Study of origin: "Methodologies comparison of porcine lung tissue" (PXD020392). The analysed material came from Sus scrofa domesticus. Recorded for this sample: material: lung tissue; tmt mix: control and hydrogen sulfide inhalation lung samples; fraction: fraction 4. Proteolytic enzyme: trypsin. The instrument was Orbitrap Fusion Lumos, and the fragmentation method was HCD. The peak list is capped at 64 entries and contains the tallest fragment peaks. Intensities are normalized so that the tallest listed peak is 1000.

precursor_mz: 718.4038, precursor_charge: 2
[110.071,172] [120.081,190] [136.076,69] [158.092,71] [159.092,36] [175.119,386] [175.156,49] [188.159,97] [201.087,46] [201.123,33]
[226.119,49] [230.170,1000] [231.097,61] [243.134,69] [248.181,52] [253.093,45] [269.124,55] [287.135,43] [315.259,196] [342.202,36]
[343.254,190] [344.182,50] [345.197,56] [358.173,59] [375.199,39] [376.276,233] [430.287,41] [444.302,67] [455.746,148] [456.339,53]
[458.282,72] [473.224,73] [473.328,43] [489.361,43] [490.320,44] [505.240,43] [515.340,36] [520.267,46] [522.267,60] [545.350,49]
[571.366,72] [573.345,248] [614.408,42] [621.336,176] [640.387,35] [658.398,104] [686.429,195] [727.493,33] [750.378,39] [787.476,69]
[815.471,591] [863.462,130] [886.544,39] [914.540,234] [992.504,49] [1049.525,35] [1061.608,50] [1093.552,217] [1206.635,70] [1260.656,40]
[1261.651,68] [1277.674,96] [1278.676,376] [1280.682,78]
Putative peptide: [TMT6plex]-ITELEVFAER [near certain, 99%]
Calculated monoisotopic mass: 1434.7921 Da | Mass error: +0.6 ppm | Share of listed intensity explained: 65% | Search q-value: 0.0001 | Order taken from the database: A8-E9
Peak identities:
[110.071,172](?) [120.081,190](immonium F) [136.076,69](?) [158.092,71](y1-NH3) [159.092,36](?) [175.119,386](y1) [175.156,49](?) [188.159,97](?) [201.087,46](internal AE) [201.123,33](?)
[226.119,49](?) [230.170,1000](tag ion) [231.097,61](internal TE) [243.134,69](internal EL) [248.181,52](?) [253.093,45](?) [269.124,55](?) [287.135,43](y2-NH3) [315.259,196](a1) [342.202,36](internal LEV)
[343.254,190](b1) [344.182,50](internal TEL) [345.197,56](?) [358.173,59](y3-NH3) [375.199,39](y3) [376.276,233](?) [430.287,41](?) [444.302,67](b2) [455.746,148](?) [456.339,53](?)
[458.282,72](?) [473.224,73](internal TELE) [473.328,43](?) [489.361,43](?) [490.320,44](?) [505.240,43](y4-NH3) [515.340,36](?) [520.267,46](?) [522.267,60](y4) [545.350,49](a3)
[571.366,72](?) [573.345,248](b3) [614.408,42](?) [621.336,176](y5) [640.387,35](?) [658.398,104](?) [686.429,195](b4) [727.493,33](?) [750.378,39](y6) [787.476,69](a5)
[815.471,591](b5) [863.462,130](y7) [886.544,39](a6) [914.540,234](b6) [992.504,49](y8) [1049.525,35](?) [1061.608,50](b7) [1093.552,217](y9) [1206.635,70](?) [1260.656,40](?)
[1261.651,68](?) [1277.674,96](?) [1278.676,376](?) [1280.682,78](?)